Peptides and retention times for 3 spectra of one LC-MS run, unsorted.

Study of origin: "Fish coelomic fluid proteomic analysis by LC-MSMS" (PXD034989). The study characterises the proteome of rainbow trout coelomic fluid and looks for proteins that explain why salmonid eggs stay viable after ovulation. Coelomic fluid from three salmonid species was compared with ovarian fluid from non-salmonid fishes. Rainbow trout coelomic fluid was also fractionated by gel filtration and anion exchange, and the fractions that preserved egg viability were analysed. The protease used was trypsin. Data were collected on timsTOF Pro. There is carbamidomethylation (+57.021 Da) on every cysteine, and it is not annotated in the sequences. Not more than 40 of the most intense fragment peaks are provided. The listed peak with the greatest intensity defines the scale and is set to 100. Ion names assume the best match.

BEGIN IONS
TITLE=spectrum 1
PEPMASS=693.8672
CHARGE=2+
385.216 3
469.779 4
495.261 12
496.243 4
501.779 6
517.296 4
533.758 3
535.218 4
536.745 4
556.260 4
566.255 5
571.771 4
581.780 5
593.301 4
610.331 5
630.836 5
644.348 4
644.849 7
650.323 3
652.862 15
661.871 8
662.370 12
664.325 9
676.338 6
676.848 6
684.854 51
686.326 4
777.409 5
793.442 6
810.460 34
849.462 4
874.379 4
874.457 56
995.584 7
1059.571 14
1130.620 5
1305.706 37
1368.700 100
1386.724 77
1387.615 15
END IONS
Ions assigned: 469.779 is y(8)-CH4SO^2 | 495.261 is b(5)-H2O | 496.243 is b(5)-NH3 | 501.779 is y(8)^2 | 593.301 is b(6)-NH3 | 610.331 is b(6) | 661.871 is prec-CH4SO^2 | 662.370 is prec-CH4SO^2 iso1 | 664.325 is y(5) | 684.854 is prec-H2O^2 | 777.409 is y(6) | 810.460 is y(7)-CH4SO | 874.457 is y(7) | 995.584 is y(9)-CH4SO | 1059.571 is y(9) | 1130.620 is y(10) | 1386.724 is prec
Match: QQAGKPLVWM(ox)GR
Conf.: 99%
Elution time: 23.3 minutes

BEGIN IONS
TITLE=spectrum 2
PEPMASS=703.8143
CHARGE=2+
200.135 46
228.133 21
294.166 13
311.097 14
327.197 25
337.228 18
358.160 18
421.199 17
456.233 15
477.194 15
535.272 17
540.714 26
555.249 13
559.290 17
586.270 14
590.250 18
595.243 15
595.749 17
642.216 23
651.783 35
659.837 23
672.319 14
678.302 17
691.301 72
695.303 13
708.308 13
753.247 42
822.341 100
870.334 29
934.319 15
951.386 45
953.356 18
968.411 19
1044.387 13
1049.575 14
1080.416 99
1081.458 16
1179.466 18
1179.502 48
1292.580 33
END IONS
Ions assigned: 228.133 is b(2) | 327.197 is b(3) | 358.160 is int. VEE | 540.714 is y(8)^2 | 590.250 is y(9)^2 | 691.301 is y(5) | 695.303 is prec-NH3^2 | 822.341 is y(6) | 951.386 is y(7) | 968.411 is b(8) | 1080.416 is y(8) | 1179.502 is y(9) | 1292.580 is y(10)
Match: NLVEEMHDEYK
Conf.: 99%
Elution time: 36.2 minutes

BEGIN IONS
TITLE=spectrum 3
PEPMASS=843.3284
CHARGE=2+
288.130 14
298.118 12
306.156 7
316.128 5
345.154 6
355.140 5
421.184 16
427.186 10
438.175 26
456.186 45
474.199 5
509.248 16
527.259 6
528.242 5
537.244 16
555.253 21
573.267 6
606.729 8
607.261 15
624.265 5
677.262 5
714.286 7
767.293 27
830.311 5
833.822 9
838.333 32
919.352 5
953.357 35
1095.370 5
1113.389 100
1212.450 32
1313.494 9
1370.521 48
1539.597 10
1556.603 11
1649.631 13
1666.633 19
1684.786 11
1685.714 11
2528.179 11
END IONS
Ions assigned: 288.130 is a(2) | 298.118 is b(2)-H2O | 306.156 is y(2) | 316.128 is b(2) | 345.154 is a(3) | 355.140 is b(3)-H2O | 421.184 is y(3) | 456.186 is b(4)-H2O | 474.199 is b(4) | 555.253 is b(5)-H2O | 573.267 is b(5) | 606.729 is y(9)^2 | 607.261 is y(4) | 677.262 is y(11)-NH3^2 | 767.293 is y(5) | 830.311 is b(7)-H2O | 838.333 is y(6) | 919.352 is b(8) | 953.357 is y(7) | 1095.370 is y(8)-H2O | 1113.389 is y(8) | 1212.450 is y(9) | 1313.494 is y(10) | 1370.521 is y(11) | 1539.597 is y(12)-NH3 | 1556.603 is y(12)
Match: EWGTVCDACWDMR
Conf.: 99%
Elution time: 63.6 minutes